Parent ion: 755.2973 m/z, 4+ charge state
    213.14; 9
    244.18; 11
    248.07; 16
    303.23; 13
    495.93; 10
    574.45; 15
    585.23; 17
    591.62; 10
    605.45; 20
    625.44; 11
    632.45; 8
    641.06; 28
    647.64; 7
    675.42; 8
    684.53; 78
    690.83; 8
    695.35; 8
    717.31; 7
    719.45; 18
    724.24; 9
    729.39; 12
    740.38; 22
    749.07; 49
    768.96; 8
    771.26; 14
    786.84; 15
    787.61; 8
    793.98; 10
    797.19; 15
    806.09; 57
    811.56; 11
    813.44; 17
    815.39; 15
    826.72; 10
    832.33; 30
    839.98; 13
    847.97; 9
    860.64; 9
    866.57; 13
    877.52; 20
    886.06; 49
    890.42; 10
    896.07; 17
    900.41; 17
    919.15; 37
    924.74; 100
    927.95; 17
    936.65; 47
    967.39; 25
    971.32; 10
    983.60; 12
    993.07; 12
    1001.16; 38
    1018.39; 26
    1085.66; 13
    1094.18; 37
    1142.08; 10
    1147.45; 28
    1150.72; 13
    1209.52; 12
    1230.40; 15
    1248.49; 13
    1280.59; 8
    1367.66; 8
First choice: SC[+57.0215]SSC[+57.0215]HLWETC[+57.0215]NESANQC[+57.0215]TC[+57.0215]KDAGR [high]
Calculated monoisotopic mass: 3017.1579 Da | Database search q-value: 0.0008 | From protein: Complement component C7 (C7, A0ABM5FU20) | Observed mass: 3017.160 Da | Residues the ladder does not order: S1-C2, C5-H6, N16-Q17, C18-D22, A23-R25
Matched peaks: {"303.23": "y3", "967.39": "y8", "1209.52": "y10", "605.45": "y10(2+)", "1280.59": "y11", "1367.66": "y12", "684.53": "y12(2+)", "749.07": "y13(2+)", "806.09": "y14(2+)", "886.06": "y15(2+)", "936.65": "y16(2+)", "1001.16": "y17(2+)", "1094.18": "y18(2+)", "1150.72": "y19(2+)", "866.57": "y21(3+)", "924.74": "y23(3+)", "248.07": "b2", "832.33": "b7", "1018.39": "b8", "1147.45": "b9", "574.45": "b9(2+)", "1248.49": "b10", "675.42": "y12-H2O(2+)", "1230.40": "b10-H2O"}

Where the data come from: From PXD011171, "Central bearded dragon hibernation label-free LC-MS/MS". Species sampled: Pogona vitticeps. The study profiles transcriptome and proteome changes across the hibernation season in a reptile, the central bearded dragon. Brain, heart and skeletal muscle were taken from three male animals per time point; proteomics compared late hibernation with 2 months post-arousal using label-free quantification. The sample was digested using trypsin. Instrument = Orbitrap Fusion Lumos. Fragment masses are of low resolution, good to about 0.5 m/z.